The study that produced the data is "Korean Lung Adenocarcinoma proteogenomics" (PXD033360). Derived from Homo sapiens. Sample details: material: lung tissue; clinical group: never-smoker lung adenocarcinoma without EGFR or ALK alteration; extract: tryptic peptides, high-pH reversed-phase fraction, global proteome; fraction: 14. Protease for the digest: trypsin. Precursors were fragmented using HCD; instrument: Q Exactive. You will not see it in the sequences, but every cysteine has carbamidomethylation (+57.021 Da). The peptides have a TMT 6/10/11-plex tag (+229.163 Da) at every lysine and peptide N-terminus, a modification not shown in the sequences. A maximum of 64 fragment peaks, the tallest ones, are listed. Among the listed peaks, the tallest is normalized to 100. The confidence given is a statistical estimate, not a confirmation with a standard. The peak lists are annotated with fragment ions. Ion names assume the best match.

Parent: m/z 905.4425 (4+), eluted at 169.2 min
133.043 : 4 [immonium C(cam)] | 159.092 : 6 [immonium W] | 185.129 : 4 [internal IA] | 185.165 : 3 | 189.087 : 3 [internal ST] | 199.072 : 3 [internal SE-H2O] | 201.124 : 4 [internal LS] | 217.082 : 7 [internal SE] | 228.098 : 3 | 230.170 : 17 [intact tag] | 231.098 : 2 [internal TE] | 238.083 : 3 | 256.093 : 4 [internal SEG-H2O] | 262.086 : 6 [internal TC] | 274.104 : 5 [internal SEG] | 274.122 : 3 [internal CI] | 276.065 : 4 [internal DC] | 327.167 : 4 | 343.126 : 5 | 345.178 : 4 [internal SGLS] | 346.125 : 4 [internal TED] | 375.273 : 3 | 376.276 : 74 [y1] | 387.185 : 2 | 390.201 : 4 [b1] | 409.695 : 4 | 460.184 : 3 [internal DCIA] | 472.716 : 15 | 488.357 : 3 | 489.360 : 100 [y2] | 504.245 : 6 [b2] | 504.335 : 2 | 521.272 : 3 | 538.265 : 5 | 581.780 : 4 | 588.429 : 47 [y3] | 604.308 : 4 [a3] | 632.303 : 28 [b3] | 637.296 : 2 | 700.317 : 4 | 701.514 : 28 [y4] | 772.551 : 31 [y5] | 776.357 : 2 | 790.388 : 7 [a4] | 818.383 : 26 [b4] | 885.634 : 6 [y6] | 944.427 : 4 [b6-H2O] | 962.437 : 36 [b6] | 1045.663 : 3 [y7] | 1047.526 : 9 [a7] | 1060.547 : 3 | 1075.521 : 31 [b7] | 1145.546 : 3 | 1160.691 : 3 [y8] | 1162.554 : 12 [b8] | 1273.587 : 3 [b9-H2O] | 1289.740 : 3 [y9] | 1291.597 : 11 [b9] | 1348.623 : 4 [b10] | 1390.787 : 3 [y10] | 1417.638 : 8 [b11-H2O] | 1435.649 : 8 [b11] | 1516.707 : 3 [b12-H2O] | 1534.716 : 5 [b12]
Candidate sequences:
  CNQWSGLSEGSVTCSSASTTEDCIALVLK (confidence 99%)
Modifications: only the fixed ones
Precursor error: -0.2 ppm
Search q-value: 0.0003
Protein's organism: Homo sapiens
Observed mass: 3617.741 Da
Residues whose order the peaks leave open: S5-G6, T13-T19